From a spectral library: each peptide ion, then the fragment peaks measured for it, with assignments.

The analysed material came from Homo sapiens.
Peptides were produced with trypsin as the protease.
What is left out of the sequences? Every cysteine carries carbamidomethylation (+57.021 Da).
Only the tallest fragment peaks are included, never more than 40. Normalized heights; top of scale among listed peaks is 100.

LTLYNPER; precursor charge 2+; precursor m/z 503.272
70.066 : 7 imm(P)
72.082 : 5
84.081 : 40
86.097 : 100 imm(L/I)
110.072 : 11
120.081 : 15
125.107 : 4
129.102 : 25
136.076 : 12 imm(Y)
142.123 : 12
152.107 : 7
160.043 : 3
167.055 : 4
169.133 : 4
175.119 : 16 y1
178.053 : 11
187.144 : 38 a2
197.128 : 16 b2-H2O
210.024 : 4
215.139 : 22 b2
216.345 : 4
219.149 : 5
233.165 : 6
249.159 : 8 LY-CO internal
260.041 : 7
261.160 : 4
277.154 : 3 LY internal
288.202 : 4
299.062 : 8
310.212 : 10 b3-H2O
384.187 : 8 y3-NH3
401.214 : 17 y3
425.262 : 5
498.232 : 4 y4-NH3
515.257 : 23 y4
562.322 : 3
678.320 : 39 y5
791.404 : 41 y6
892.450 : 12 y7
902.441 : 3
Confidence in the match: confident, 99%

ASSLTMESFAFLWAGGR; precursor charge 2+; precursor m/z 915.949
129.102 : 58
132.077 : 26
136.076 : 54
144.359 : 18
159.078 : 21 b2
159.092 : 37 imm(W)
186.088 : 22 AGG internal
204.135 : 27
205.099 : 19
210.086 : 21
216.500 : 71
216.527 : 100
226.084 : 20
228.098 : 42 b3-H2O
243.109 : 23
266.149 : 28
289.162 : 40 y3
302.362 : 28
317.221 : 23
335.136 : 28
341.182 : 27 b4-H2O
360.199 : 60 y4
371.195 : 25
406.211 : 20
546.278 : 62 y5
659.360 : 27 y6
677.588 : 16
721.377 : 18
806.431 : 57 y7
877.469 : 87 y8
879.492 : 20
1024.527 : 45 y9
1111.558 : 50 y10
1112.567 : 83
1240.600 : 62 y11
1371.634 : 76 y12
1372.660 : 47
1472.677 : 64 y13
Confidence in the match: confident, 99%

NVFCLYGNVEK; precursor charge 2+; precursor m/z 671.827
101.071 : 3
120.081 : 24 imm(F)
127.087 : 6
129.102 : 5 y1-H2O
130.065 : 6
133.043 : 4 imm(C(cam))
136.076 : 3 imm(Y)
141.102 : 9
147.113 : 5 y1
159.091 : 11
165.102 : 9
169.097 : 13
175.119 : 8
186.124 : 100 a2
214.119 : 39 b2
216.583 : 4
225.098 : 11
246.126 : 3
258.145 : 4 y2-H2O
276.156 : 5 y2
308.106 : 12 FC internal
330.180 : 3
335.136 : 3 YGN internal
361.187 : 11 b3
372.165 : 4
375.224 : 4 y3
421.190 : 5 FCL internal
489.267 : 4 y4
546.289 : 17 y5
615.358 : 11
629.265 : 3
689.352 : 4
709.351 : 22 y6
747.363 : 3
797.388 : 5
797.888 : 7
822.436 : 20 y7
854.413 : 4
982.465 : 20 y8
1129.533 : 27 y9
Confidence in the match: confident, 99%